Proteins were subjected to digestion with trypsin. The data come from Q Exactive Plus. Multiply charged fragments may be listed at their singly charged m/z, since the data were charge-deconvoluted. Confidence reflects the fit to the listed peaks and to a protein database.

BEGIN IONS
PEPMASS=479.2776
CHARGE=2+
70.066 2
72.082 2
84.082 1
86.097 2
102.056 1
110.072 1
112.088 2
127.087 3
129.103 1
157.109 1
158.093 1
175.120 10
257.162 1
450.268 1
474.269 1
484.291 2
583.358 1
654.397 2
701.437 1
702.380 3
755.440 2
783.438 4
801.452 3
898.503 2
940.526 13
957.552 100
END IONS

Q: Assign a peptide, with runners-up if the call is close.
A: {"RVVEVAER": "99%"}

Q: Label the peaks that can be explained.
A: y1 at 175.120 | y4 at 474.269 | y6 at 702.380 | y7 at 801.452 | b4 at 484.291 | b5 at 583.358 | b6 at 654.397 | b7 at 783.438 | y1-H2O at 157.109 | y1-NH3 at 158.093 | a7 at 755.440 | precursor at 957.552 | immonium V at 72.082 | immonium E at 102.056 | immonium R-NH3 at 112.088

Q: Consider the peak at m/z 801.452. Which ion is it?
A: The ion y7 gives the peak at m/z 801.452; it corresponds to the last 7 residues (VVEVAER), charge 1+.

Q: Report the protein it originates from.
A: NAD(P)-dependent oxidoreductase (P3S46_01315, A0AAW6NI31), residues 117 to 124 (shared; other genes: 1).

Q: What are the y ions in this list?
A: y1, y4, y6 and y7.